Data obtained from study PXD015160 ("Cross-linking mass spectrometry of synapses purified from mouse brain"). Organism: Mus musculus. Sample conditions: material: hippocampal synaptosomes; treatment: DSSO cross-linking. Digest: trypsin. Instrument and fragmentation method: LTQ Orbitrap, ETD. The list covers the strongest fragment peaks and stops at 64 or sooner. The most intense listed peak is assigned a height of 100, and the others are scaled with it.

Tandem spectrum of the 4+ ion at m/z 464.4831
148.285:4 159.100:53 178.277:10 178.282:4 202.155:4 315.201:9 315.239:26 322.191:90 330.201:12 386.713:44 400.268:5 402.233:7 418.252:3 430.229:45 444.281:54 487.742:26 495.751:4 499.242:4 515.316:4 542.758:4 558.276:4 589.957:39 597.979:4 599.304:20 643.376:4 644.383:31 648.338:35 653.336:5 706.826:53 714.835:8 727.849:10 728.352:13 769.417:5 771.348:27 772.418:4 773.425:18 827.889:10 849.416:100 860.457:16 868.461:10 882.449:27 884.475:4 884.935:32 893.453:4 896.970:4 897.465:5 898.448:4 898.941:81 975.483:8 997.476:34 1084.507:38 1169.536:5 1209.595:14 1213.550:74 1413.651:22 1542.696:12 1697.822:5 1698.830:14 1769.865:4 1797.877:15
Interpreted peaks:
159.100 → z1
202.155 → c2
315.201 → z2
315.239 → c3
322.191 → z5^2
386.713 → z6^2
402.233 → z3
418.252 → y3
430.229 → z7^2
444.281 → c4
487.742 → z8^2
499.242 → c9^2
515.316 → z4
542.758 → c10^2
589.957 → z15^3
643.376 → z5
644.383 → z5+H
648.338 → c6
706.826 → z12^2
727.849 → c13^2
728.352 → c13^2 iso1
771.348 → z13^2
772.418 → z6
773.425 → z6+H
827.889 → z14^2
849.416 → c15^2
860.457 → z7+H
882.449 → c8
975.483 → z8+H
997.476 → c9
1084.507 → c10
1209.595 → z10+H
1213.550 → c11
1413.651 → z12+H
1542.696 → z13+H
1697.822 → c15
First choice: ALLEM[+15.9949]GHPDSEQISRR
Estimated confidence: 99%
Mods: oxidation on M5; Theoretical neutral mass: 1853.9054 Da; Matched intensity: 78%; Protein match: Spectrin beta chain (Sptbn4, Q8VIE5); Organism: Mus musculus; Neutral mass: 1853.903 Da